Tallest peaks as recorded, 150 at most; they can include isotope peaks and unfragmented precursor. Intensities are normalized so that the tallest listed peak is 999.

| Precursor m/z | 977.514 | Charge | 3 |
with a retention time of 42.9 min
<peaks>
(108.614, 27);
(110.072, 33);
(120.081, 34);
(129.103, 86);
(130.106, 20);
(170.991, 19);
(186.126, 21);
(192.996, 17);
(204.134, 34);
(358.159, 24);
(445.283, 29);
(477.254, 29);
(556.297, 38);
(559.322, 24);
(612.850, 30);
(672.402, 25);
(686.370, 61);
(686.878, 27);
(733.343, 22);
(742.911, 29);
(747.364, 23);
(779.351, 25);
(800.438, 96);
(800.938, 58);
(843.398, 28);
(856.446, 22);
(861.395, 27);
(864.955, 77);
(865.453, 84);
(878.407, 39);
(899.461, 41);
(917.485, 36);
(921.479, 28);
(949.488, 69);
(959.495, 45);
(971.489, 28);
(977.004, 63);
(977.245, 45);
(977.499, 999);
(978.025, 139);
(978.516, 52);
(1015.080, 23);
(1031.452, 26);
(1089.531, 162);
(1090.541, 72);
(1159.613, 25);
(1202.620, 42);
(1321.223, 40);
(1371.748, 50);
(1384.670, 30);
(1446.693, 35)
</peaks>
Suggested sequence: IGKFELAHGGTIFLDEIGDMNLNLQGK
Probability correct: 90%
Mods: none
Formula: C131H208N34O40S
Calculated monoisotopic mass: 2929.5008 Da
Matched intensity: 41%
Bond coverage: 12 of 26
Source protein: PAS domain S-box-containing protein (SAMN02745219_00425, A0A1M6BKA0)
Location: 342-368
Order not fixed by the main ion series: I1-T11, G18-D19, M20-N21, L24-Q25, G26-K27
Marked peaks:
110.07,Imm-H
120.08,Imm-F
129.10,y1-H2O
130.11,y1-H2O iso1
186.13,y2-H2O
204.13,y2
358.16,internal LDE
445.28,y4
556.30,b11++
559.32,y5
612.85,b12++
672.40,y6
686.37,b13++
686.88,b13++ iso1
742.91,b14++
800.44,b15++
800.94,b15++ iso1
856.45,b16-NH3++
864.96,b16++
865.45,b16++ iso1
917.49,y8
921.48,b17++
971.49,prec-H2O+++
1089.53,y10
1090.54,y10 iso1
1202.62,y11
1371.75,b13
1446.69,y13

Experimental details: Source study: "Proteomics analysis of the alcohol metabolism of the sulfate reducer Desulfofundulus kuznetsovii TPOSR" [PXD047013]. organism=Desulfofundulus sp. TPOSR. The peptides come from proteins digested with trypsin. MS instrument: Orbitrap Exploris 480 | fragmentation: HCD.